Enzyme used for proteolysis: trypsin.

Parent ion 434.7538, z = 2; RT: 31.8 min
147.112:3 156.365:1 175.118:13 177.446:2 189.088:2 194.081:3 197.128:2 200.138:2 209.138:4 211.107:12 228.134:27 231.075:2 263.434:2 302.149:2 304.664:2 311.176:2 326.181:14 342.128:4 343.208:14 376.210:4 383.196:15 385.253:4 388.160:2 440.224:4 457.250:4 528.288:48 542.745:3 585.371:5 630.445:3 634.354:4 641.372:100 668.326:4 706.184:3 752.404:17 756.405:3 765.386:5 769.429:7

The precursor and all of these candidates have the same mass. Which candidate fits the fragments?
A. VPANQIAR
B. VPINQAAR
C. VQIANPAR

VQIANPAR, listed as C.

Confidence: 99%
Identified fragments:
- 175.118: y1
- 200.138: a2
- 211.107: b2-NH3
- 228.134: b2
- 326.181: y3-NH3
- 343.208: y3
- 440.224: y4-NH3
- 457.250: y4
- 528.288: y5
- 641.372: y6
- 752.404: y7-NH3
- 769.429: y7